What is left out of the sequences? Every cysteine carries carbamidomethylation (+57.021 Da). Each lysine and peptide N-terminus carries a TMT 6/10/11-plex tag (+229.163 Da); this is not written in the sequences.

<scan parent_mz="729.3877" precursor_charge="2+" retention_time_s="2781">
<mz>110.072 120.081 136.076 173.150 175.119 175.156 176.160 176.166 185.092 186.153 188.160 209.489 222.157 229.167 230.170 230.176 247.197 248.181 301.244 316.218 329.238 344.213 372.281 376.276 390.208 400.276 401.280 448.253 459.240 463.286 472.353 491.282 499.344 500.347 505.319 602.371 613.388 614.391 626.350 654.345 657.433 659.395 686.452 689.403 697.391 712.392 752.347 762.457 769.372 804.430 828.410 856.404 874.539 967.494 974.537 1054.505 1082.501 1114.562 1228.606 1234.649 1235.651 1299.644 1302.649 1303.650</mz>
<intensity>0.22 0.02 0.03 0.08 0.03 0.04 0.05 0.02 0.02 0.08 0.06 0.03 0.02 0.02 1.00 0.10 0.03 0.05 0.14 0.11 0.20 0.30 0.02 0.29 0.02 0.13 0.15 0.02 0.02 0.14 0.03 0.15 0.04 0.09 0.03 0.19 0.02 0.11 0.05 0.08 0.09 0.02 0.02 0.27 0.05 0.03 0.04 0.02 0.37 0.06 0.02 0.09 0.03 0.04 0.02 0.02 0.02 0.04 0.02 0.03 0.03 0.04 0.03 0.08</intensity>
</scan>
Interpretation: NFYDSPEK - 99%
Formula: C61[13C]8H102N12[15N]2O20; Calculated mass: 1456.7604 Da; Precursor error: +0.3 ppm; Bonds covered: 7 of 7; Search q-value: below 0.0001; Protein's organism: Homo sapiens
Peak labels: y1 +K 376.276 | y2 +E 505.319 | y3 +P 602.371 | y4 +S 689.403 | y5 +D 804.430 | y6 +Y 967.494 | y7 +F 1114.562 | b1 +N 344.213 | b2 +F 491.282 | b3 +Y 654.345 | b4 +D 769.372 | b5 +S 856.404 | b7 +PE 1082.501 | b4-NH3 752.347 | a1 316.218 | a2 463.286 | a3 626.350 | a5 828.410 | a7 1054.505 | int(SP) 185.092 | F immonium 120.081 | Y immonium 136.076 | intact tag 230.170

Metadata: Species sampled: Homo sapiens. Recorded for this sample: run type: fraction series; material: cells; fraction: 4. Proteins were subjected to digestion with trypsin. Note that the data were acquired on Q Exactive HF with HCD fragmentation.